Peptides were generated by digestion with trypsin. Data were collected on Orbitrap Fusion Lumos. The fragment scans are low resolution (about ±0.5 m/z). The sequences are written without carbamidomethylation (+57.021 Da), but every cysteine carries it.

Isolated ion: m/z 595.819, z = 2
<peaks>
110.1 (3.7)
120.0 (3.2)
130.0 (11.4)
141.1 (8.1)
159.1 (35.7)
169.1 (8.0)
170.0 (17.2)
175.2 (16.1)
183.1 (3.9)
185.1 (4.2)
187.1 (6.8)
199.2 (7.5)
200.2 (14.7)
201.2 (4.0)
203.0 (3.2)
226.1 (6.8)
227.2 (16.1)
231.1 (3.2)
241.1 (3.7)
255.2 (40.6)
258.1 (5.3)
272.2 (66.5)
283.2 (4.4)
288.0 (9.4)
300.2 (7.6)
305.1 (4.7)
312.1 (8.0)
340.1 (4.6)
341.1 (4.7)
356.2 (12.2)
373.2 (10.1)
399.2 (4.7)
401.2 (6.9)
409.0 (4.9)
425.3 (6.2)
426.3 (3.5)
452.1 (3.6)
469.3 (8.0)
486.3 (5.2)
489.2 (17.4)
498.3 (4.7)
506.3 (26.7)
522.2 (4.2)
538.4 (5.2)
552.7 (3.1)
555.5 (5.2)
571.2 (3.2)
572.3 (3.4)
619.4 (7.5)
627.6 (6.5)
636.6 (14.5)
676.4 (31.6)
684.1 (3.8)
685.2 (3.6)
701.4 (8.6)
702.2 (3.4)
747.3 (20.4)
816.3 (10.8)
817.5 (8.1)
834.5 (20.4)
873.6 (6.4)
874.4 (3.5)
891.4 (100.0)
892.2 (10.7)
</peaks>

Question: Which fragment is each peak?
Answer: y1 (175.2); y4 (506.3); y5 (619.4); y6 (676.4); y7 (747.3); y8 (834.5); y9 (891.4); b2 (300.2); b6 (572.3); y4-17 (489.2); a2 (272.2); imm(F) (120.0)

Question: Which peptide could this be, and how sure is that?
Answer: WLGSAGLPSFR, probability 99%